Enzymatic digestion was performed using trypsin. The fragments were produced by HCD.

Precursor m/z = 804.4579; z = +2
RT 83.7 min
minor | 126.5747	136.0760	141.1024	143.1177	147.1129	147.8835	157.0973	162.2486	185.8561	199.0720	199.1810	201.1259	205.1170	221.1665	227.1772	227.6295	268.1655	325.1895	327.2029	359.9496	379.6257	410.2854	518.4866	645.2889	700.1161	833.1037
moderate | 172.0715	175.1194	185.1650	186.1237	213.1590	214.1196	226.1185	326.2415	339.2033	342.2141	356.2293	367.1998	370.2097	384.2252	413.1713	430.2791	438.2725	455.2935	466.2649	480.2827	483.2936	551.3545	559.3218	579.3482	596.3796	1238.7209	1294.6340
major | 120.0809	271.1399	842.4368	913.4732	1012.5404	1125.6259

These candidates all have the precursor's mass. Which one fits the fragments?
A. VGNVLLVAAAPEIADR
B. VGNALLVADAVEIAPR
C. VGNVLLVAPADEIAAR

Which one? C, VGNVLLVAPADEIAAR. Matched b and y ion counts: 11 for A, 3 for B and 13 for C.

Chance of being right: 0.99
Fragment matches:
157.10: b2
172.07: internal GN
175.12: y1
185.17: internal VL-CO
186.12: internal NV-CO
199.18: internal LL-CO
213.16: internal VL
214.12: internal NV
227.18: internal LL
268.17: internal VAP
271.14: b3
327.20: internal NVL
339.20: internal VAPA
342.21: a4
370.21: b4
384.23: internal GNVL
430.28: y4
466.26: b5-NH3
483.29: b5
559.32: y5
579.35: b6-NH3
596.38: b6
842.44: y8
913.47: y9
1012.54: y10
1125.63: y11
1238.72: y12